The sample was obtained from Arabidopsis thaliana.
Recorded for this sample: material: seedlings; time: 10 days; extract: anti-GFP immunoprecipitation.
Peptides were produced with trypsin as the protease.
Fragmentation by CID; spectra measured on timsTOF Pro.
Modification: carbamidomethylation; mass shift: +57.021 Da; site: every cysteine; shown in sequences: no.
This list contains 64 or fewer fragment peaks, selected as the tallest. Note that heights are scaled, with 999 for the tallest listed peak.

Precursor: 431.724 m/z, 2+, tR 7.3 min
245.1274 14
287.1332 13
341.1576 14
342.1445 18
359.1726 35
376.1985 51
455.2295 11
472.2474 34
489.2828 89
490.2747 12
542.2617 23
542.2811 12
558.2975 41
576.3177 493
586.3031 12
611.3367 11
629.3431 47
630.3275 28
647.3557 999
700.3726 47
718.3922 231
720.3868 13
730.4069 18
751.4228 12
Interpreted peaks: y5 at 576.3177, y6 +A at 647.3557, b3 +TNA at 287.1332, y5-H2O at 558.2975, y6-H2O at 629.3431, y6-NH3 at 630.3275, b5-H2O at 455.2295, b6-H2O at 542.2617
Putative peptide: TNAVSSQR (weak)
Observed mass: 861.433 Da